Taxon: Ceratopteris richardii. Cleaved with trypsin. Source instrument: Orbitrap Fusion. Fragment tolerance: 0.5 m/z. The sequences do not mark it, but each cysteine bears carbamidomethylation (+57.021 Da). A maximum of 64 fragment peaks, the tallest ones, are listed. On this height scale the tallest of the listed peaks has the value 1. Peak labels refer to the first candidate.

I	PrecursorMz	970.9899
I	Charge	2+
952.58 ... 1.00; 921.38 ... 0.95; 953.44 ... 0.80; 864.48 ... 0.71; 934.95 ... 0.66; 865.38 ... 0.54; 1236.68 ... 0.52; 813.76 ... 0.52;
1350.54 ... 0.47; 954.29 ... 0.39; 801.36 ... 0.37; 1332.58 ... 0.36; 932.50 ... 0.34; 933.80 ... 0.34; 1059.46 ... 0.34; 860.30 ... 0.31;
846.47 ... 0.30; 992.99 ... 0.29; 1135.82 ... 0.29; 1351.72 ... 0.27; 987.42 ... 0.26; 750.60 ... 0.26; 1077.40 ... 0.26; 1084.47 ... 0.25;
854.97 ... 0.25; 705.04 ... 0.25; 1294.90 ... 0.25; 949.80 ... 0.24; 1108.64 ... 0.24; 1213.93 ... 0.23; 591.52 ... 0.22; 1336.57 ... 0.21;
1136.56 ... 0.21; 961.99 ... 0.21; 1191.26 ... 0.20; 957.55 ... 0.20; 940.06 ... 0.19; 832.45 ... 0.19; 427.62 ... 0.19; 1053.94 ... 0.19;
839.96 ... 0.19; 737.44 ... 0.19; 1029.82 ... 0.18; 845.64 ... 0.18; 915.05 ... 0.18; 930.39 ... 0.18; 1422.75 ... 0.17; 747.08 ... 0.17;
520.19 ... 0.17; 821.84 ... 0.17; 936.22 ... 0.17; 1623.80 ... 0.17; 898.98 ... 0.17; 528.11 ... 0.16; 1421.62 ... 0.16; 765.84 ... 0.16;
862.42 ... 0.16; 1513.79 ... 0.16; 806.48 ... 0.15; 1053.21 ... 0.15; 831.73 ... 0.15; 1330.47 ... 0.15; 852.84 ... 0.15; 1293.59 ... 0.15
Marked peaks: b5 520.19, b6 591.52, b9 806.48, y7-H2O 846.47, y7 864.48, p-H2O++ 961.99, b12 1077.40, y10 1135.82, y11 1236.68, y12 1293.59, y13 1350.54, y13 iso1 1351.72, y14 1421.62, y14 iso1 1422.75
Candidate: AFGMLAGGTGLTPMFQVSR (confidence 90%)
Formula: C86H137N23O24S2
Monoisotopic mass: 1939.9648 Da
Bonds covered: 6 of 18
From protein: cytochrome-b5 reductase (KP509_11G072600, A0A8T2TVY2)
Stretches of unproven order: A1-L5, G10-T12, P13-R19